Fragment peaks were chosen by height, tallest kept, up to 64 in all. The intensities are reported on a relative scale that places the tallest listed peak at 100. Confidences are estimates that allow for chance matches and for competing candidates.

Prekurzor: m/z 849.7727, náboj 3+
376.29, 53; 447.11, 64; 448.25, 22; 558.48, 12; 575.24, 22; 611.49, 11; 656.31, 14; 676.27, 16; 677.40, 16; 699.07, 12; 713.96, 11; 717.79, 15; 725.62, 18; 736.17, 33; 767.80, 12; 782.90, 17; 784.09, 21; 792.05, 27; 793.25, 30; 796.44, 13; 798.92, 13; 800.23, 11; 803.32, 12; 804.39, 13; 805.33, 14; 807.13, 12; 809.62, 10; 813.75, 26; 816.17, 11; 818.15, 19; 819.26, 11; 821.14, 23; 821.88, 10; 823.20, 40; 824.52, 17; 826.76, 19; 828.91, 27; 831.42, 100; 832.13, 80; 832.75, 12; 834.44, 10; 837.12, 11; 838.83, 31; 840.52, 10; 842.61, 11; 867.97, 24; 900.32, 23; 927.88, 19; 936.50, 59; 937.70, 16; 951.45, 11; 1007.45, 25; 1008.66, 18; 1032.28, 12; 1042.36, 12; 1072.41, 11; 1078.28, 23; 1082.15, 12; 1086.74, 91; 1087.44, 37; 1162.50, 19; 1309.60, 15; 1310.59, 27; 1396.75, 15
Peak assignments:
376.29	y1
447.11	y2
448.25	y2 iso1
575.24	y3
676.27	y4
798.92	b12 2+
823.20	y5
824.52	y12 2+
900.32	b6
936.50	b14 2+
951.45	y6
1086.74	b17 2+
1162.50	b8
1309.60	b9
Interpretation: (+229.16)-LLSEEVFDFSAEQM(+15.99)TQAK(+229.16)
Match probability: 99%
PTMs: a TMT 6/10/11-plex tag on the N-terminus, oxidation on M14 and a TMT 6/10/11-plex tag on K18
Precursor error: -0.7 ppm
Explained intensity: 32%
Source protein: Exportin-1 (CRM1, P30822)

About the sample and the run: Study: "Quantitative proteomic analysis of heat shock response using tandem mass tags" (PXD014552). The origin of the sample is Saccharomyces cerevisiae. Recorded for this sample: run type: fraction series; method: TMT 2-plex, multinotch SPS-MS3, Orbitrap Fusion; fraction: super-fraction 6. Low-resolution MS/MS; allow 0.5 m/z on fragment masses.